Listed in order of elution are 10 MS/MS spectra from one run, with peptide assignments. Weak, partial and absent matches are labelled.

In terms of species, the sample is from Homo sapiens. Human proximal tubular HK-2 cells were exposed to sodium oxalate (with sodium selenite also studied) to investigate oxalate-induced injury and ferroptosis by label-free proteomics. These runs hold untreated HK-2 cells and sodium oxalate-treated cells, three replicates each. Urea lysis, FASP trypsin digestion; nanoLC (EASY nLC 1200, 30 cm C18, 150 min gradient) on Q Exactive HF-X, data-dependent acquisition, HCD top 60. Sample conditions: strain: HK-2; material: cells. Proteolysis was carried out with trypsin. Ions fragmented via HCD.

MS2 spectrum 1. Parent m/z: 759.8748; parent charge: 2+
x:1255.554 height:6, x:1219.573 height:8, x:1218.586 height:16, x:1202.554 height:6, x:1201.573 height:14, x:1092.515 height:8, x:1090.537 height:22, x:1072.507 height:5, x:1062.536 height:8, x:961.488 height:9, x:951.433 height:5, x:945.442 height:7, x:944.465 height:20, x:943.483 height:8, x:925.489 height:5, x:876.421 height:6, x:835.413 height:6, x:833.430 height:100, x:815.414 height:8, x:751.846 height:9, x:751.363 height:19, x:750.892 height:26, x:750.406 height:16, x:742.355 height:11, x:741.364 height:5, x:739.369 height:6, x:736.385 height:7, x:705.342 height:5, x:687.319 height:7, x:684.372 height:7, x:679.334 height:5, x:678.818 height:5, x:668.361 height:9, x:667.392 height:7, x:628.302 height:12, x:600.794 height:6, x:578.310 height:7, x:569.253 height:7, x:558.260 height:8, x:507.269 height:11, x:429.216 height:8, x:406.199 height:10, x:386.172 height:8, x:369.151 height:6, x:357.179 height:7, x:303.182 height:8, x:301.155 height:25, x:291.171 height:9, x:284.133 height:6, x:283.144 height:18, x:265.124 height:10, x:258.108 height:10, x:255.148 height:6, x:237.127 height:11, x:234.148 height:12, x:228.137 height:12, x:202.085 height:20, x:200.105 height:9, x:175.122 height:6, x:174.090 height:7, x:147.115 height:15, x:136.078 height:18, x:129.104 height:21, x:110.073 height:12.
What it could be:
1. NSVQEQPGTAC[Carbamidomethyl]LSK	0.99
Precursor mass error: +13.6 ppm; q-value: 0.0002; Neutral mass: 1517.735 Da; Termini: one end was not made by the enzyme
Interpreted peaks: {"y1+": 147.115, "y2+": 234.148, "y4+": 507.269, "y5+": 578.310, "y7+": 736.385, "y8+": 833.430, "y9+": 961.488, "y10+": 1090.537, "y11+": 1218.586, "b2+": 202.085, "b3+": 301.155, "b4+": 429.216, "b5+": 558.260, "y1-H2O+": 129.104, "y8-H2O+": 815.414, "y9-H2O+": 943.483, "y9-NH3+": 944.465, "y10-H2O+": 1072.507, "y11-NH3+": 1201.573, "y11-H2O++": 600.794, "b3-H2O+": 283.144, "b3-NH3+": 284.133, "a2+": 174.090, "precursor-NH3++": 751.363, "internal VQ": 228.137, "internal VQE": 357.179, "internal QEQ": 386.172}

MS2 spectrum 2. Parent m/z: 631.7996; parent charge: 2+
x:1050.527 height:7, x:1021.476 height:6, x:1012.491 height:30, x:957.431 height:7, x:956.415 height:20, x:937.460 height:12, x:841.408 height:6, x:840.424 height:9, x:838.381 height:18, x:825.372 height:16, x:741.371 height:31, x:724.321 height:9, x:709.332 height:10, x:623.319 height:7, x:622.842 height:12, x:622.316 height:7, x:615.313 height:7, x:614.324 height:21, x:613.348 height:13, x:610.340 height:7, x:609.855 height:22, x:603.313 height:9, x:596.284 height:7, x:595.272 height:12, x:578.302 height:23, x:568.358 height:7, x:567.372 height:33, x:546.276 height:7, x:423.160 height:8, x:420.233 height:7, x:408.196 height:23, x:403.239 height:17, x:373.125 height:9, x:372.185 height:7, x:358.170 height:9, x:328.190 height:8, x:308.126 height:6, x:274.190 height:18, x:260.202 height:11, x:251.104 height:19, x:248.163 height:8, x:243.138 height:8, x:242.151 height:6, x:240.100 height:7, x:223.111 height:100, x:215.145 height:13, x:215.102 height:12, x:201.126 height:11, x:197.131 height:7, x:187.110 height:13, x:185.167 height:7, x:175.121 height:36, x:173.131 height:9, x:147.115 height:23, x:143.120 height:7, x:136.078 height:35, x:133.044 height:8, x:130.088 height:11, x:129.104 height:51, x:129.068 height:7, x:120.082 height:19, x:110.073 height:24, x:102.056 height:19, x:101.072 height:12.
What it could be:
1. SYGDVYGIC[Carbamidomethyl]TK	0.99
Precursor mass error: +15.6 ppm; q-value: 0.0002; Neutral mass: 1261.585 Da; Termini: one end was not made by the enzyme
Interpreted peaks: {"y1+": 147.115, "y2+": 248.163, "y3+": 408.196, "y5+": 578.302, "y6+": 741.371, "y7+": 840.424, "y9+": 1012.491, "b2+": 251.104, "b3+": 308.126, "b4+": 423.160, "y1-H2O+": 129.104, "y1-NH3+": 130.088, "y8-H2O+": 937.460, "a2+": 223.111, "imm(C(cam))": 133.044, "imm(Y)": 136.078}

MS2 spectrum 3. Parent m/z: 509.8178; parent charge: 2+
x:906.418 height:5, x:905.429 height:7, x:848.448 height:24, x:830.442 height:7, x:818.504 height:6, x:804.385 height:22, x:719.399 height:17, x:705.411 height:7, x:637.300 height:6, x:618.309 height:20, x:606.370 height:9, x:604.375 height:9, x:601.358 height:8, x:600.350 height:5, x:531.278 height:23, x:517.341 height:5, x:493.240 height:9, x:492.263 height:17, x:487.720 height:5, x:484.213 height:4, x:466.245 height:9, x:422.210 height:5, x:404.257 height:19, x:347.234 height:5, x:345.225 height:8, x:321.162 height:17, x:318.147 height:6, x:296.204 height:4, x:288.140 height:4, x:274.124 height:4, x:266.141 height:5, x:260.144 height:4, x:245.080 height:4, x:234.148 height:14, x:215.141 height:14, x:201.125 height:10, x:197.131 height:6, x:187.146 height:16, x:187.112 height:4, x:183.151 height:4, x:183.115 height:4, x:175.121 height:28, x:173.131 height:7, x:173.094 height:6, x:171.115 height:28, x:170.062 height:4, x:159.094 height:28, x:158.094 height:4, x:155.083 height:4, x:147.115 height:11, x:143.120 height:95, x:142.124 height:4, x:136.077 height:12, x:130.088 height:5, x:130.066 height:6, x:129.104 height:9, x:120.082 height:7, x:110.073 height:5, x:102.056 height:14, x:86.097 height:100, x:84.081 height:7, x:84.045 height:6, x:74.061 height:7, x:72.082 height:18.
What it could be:
1. TSLISVAVTK	0.50
2. STIIISGISK	0.15
3. TLSISVAVTK	0.05
4. none of these	0.30
Neutral mass: 1017.621 Da
Interpreted peaks under the best match: {"y1+": 147.115, "y3+": 347.234, "y5+": 517.341, "y6+": 604.375, "b6+": 601.358, "y1-H2O+": 129.104, "y1-NH3+": 130.088, "a1+": 74.061, "imm(V)": 72.082, "imm(K-NH3)": 84.081, "imm(L/I)": 86.097}

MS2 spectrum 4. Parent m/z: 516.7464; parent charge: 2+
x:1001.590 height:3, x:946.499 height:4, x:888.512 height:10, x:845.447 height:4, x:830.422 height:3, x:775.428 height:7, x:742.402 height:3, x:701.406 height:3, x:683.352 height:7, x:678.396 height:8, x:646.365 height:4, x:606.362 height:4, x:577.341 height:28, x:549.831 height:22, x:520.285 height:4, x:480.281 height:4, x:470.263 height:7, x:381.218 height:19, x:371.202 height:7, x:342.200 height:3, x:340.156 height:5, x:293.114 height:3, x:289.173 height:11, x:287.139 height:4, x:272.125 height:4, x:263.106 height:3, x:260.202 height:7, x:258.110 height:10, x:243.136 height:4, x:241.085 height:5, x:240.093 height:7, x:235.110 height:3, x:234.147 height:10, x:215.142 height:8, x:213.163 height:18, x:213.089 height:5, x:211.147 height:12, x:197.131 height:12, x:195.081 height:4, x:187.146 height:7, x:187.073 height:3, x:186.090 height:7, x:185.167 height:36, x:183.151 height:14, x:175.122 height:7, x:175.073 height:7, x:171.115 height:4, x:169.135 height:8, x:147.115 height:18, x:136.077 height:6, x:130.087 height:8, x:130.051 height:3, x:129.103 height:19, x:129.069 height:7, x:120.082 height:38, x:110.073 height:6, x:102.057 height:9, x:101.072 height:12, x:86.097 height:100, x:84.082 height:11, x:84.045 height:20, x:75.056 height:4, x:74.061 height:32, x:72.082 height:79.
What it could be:
1. DSFYEMLK	0.80
2. none of these	0.20
Neutral mass: 1031.478 Da
Interpreted peaks: {"y1+": 147.115, "y2+": 260.202, "y4+": 520.285, "y5+": 683.352, "y6+": 830.422, "y1-H2O+": 129.103, "y1-NH3+": 130.087, "a2+": 175.073, "imm(E-H2O)": 84.045, "imm(K-NH3)": 84.082, "imm(L/I)": 86.097, "imm(E)": 102.057, "imm(F)": 120.082, "imm(Y)": 136.077}

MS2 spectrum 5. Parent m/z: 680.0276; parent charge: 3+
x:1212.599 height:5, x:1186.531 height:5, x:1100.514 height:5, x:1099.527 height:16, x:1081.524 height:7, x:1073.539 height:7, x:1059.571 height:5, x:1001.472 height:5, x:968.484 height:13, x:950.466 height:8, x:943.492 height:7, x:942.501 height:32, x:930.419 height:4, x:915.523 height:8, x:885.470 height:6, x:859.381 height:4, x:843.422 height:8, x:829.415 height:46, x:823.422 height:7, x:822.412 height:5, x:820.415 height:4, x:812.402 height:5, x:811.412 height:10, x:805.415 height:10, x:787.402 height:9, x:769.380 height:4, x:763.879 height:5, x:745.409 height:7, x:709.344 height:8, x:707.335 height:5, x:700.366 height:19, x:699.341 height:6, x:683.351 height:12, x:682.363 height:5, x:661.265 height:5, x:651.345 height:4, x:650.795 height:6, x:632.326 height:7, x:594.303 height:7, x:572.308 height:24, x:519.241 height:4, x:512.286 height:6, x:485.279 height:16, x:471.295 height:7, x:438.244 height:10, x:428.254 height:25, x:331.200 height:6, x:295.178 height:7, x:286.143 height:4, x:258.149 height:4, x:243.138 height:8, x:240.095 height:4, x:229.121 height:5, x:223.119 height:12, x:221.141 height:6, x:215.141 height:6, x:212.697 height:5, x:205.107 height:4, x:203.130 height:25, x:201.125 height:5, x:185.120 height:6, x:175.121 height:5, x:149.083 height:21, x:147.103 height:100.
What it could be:
1. SPTLLLLNGQAAC[Carbamidomethyl]HMAQGR	0.90
Precursor mass error: +17.7 ppm; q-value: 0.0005; Neutral mass: 2037.061 Da; Termini: one end was not made by the enzyme
Interpreted peaks: {"y1+": 175.121, "y6+": 699.341, "y7+": 859.381, "y8+": 930.419, "y11+": 1186.531, "y12++": 650.795, "y13++": 707.335, "y14++": 763.879, "y15++": 820.415, "b3+": 286.143, "a3+": 258.149}

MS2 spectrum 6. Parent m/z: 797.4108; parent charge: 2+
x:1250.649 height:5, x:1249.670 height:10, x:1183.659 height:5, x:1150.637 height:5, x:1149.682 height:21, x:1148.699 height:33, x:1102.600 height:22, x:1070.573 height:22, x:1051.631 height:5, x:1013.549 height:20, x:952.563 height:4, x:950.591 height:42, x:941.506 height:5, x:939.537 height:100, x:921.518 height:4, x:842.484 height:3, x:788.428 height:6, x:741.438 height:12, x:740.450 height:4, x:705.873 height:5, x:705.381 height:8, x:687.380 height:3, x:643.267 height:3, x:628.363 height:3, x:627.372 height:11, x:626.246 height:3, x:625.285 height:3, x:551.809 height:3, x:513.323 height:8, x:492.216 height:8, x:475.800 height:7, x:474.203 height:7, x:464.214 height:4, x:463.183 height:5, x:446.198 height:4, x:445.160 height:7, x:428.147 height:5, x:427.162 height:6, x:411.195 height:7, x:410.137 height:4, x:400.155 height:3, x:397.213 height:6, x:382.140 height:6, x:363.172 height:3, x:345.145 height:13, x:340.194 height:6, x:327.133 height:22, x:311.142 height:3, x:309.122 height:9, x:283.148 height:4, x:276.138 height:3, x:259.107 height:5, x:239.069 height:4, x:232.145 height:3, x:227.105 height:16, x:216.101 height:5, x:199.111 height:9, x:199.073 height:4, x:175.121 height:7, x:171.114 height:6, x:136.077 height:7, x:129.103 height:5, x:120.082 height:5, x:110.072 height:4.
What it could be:
1. ESQFYPTPNEIIR	0.99
Precursor mass error: +14.8 ppm; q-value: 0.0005; Neutral mass: 1592.807 Da; Termini: one end was not made by the enzyme
Interpreted peaks: {"y1+": 175.121, "y6+": 741.438, "y7+": 842.484, "y8+": 939.537, "y9+": 1102.600, "y9++": 551.809, "y10+": 1249.670, "b3+": 345.145, "b4+": 492.216, "y8-H2O+": 921.518, "b2-H2O+": 199.073, "b3-H2O+": 327.133, "b4-H2O+": 474.203, "internal SQF": 363.172, "imm(F)": 120.082, "imm(Y)": 136.077}

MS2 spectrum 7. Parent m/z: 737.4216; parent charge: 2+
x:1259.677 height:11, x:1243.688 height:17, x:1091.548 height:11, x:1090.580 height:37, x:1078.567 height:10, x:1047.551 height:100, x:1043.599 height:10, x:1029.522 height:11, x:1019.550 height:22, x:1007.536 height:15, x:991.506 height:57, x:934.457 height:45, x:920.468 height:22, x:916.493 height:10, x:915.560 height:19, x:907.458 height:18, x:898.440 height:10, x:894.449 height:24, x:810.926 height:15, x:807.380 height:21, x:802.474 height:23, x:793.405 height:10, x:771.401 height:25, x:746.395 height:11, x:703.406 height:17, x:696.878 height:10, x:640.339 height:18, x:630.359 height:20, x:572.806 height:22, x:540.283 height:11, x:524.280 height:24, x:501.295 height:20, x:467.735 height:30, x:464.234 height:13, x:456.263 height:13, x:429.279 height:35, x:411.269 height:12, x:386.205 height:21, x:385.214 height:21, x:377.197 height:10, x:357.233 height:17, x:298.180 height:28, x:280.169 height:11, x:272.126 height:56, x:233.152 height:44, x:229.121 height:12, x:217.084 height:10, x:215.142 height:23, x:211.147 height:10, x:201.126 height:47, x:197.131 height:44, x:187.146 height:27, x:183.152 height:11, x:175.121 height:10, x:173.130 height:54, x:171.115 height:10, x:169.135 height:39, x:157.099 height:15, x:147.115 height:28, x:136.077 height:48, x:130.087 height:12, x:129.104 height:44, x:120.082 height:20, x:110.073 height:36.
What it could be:
1. ITDTQLVNSLLEK	0.90
Precursor mass error: +13.6 ppm; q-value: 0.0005; Neutral mass: 1472.829 Da; Termini: one end was not made by the enzyme
Interpreted peaks: {"y1+": 147.115, "y6+": 703.406, "y7+": 802.474, "y8+": 915.560, "y11++": 630.359, "b2+": 215.142, "y1-H2O+": 129.104, "y1-NH3+": 130.087, "b2-H2O+": 197.131, "a2+": 187.146}

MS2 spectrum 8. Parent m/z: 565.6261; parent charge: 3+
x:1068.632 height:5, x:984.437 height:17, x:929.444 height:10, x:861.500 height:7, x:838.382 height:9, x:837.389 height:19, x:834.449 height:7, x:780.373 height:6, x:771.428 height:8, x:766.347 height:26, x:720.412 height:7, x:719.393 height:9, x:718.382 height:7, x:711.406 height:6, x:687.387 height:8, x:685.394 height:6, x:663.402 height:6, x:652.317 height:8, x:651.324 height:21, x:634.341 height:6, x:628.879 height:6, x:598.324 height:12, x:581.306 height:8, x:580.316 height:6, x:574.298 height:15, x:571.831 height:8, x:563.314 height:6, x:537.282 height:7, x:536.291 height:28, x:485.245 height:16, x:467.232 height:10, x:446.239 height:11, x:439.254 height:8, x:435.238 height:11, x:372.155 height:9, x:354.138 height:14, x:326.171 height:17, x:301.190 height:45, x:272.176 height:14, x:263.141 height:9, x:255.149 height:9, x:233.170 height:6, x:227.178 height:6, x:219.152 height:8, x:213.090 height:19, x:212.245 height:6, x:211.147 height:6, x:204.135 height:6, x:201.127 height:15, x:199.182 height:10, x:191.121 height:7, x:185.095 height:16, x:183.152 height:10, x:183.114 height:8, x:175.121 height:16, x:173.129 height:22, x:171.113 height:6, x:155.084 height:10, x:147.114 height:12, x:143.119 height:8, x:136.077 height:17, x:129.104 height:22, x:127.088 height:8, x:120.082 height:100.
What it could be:
1. ENQLIIFADDTYPR	0.99
Precursor mass error: +14.9 ppm; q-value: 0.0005; Neutral mass: 1693.856 Da; Termini: one end was not made by the enzyme
Interpreted peaks: {"y1+": 175.121, "y2+": 272.176, "y3+": 435.238, "y4+": 536.291, "y5+": 651.324, "y6+": 766.347, "y7+": 837.389, "y8+": 984.437, "b3+": 372.155, "b4+": 485.245, "b5+": 598.324, "b6+": 711.406, "y2-NH3+": 255.149, "b3-H2O+": 354.138, "b4-H2O+": 467.232, "b5-H2O+": 580.316, "b5-NH3+": 581.306, "imm(F)": 120.082, "imm(Y)": 136.077}

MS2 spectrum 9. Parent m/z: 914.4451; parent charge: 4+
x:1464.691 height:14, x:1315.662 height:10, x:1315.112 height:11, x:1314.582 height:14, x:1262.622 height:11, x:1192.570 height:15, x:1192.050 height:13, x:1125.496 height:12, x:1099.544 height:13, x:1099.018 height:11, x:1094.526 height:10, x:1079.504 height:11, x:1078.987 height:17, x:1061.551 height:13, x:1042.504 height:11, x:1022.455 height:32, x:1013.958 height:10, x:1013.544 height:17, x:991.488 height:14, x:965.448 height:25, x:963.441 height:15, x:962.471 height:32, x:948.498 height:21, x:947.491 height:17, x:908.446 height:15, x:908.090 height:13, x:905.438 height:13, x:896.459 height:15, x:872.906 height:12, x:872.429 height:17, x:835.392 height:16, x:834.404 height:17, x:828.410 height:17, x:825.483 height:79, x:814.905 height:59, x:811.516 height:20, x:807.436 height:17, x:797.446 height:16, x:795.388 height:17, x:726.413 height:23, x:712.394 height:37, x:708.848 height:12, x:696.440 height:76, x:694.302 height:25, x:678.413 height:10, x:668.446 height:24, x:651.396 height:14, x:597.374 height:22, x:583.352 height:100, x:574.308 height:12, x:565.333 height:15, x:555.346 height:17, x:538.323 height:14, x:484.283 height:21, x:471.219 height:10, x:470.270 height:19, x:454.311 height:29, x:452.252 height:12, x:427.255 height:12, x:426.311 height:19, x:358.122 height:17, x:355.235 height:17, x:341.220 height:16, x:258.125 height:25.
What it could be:
1. GWEWSDHKPLNFLN[Deamidated]WDPDRPSAPTIGGSSC[Carbamidomethyl]AR	0.35
2. GWEWSDHKPLNFLNWDPDRPSAPTIGGSSC[Carbamidomethyl]AR as its M+1 isotope	0.20
3. none of these	0.45
Neutral mass: 3653.751 Da
Interpreted peaks under the best match: {"y7+": 694.302, "y14++": 708.848, "y16++": 814.905, "y18++": 965.448, "y20++": 1079.504, "y24++": 1315.112, "b16++": 1013.958}

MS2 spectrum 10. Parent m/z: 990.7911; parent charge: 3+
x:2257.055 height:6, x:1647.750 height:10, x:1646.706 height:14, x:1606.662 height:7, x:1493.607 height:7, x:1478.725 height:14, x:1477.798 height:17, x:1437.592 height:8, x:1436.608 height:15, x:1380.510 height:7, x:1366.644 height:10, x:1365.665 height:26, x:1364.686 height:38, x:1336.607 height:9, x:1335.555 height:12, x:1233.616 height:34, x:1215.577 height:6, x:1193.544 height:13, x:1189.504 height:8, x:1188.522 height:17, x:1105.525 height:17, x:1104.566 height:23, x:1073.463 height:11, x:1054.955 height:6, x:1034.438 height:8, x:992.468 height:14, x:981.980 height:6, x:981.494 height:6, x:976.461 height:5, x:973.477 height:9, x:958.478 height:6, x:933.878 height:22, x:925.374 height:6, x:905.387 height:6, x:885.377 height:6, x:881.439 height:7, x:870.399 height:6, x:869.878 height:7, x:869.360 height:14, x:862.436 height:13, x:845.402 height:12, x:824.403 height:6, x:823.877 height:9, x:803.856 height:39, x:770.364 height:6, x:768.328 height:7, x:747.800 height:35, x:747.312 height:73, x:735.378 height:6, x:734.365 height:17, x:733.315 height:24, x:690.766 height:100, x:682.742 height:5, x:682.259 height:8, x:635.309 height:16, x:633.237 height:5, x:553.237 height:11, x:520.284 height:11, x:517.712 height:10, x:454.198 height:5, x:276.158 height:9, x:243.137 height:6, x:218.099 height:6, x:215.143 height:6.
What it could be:
1. NMAHNAEHEAC[Carbamidomethyl]DLLMEIEQVDMLEK	0.99
Precursor mass error: +16.4 ppm; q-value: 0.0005; Neutral mass: 2969.351 Da; Termini: one end was not made by the enzyme
Interpreted peaks: {"y2+": 276.158, "y4+": 520.284, "y5+": 635.309, "y6+": 734.365, "y7+": 862.436, "y9+": 1104.566, "y10+": 1233.616, "b4+": 454.198, "b7+": 768.328, "b8+": 905.387, "b9++": 517.712, "b10++": 553.237, "b11++": 633.237, "b12+": 1380.510, "b12++": 690.766, "b13+": 1493.607, "b13++": 747.312, "b14+": 1606.662, "b14++": 803.856, "b15++": 869.360, "b16++": 933.878, "b18++": 1054.955, "y7-NH3+": 845.402, "y8-H2O+": 973.477, "y10-H2O+": 1215.577, "y20-NH3++": 1193.544, "b12-NH3++": 682.259, "b16-NH3++": 925.374, "a2+": 218.099, "internal EI": 243.137}